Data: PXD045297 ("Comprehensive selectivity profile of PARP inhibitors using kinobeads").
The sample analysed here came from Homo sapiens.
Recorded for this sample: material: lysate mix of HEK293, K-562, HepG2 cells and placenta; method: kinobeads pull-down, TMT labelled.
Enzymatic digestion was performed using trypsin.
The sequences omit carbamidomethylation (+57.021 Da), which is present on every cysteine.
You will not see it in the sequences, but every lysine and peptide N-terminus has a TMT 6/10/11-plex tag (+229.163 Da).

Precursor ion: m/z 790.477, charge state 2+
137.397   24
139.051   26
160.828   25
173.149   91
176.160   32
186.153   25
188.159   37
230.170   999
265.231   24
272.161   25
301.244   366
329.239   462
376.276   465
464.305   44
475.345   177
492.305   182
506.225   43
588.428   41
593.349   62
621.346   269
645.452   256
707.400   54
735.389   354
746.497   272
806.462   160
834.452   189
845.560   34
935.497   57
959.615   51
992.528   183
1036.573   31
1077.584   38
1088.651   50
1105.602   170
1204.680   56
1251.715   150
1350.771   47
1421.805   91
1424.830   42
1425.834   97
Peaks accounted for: 376.276: y1 +K, 475.345: y2 +V, 588.428: y3 +L, 645.452: y4 +G, 746.497: y5 +T, 845.560: y6 +V, 959.615: y7 +N, 1088.651: y8 +E, 1251.715: y9 +Y, 329.239: b1 +V, 492.305: b2 +Y, 621.346: b3 +E, 735.389: b4 +N, 834.452: b5 +V, 935.497: b6 +T, 992.528: b7 +G, 1105.602: b8 +L, 1204.680: b9 +V, 301.244: a1, 464.305: a2, 593.349: a3, 806.462: a5, 272.161: internal TGL, 506.225: internal YENV, 230.170: cleaved tag
Candidate: VYENVTGLVK
P(correct): 0.99
PTMs: only the fixed ones | Matched intensity: 88% | Protein match: Focal adhesion kinase 1 (PTK2, Q05397) | Residues: 924-933 | Stretches of unproven order: none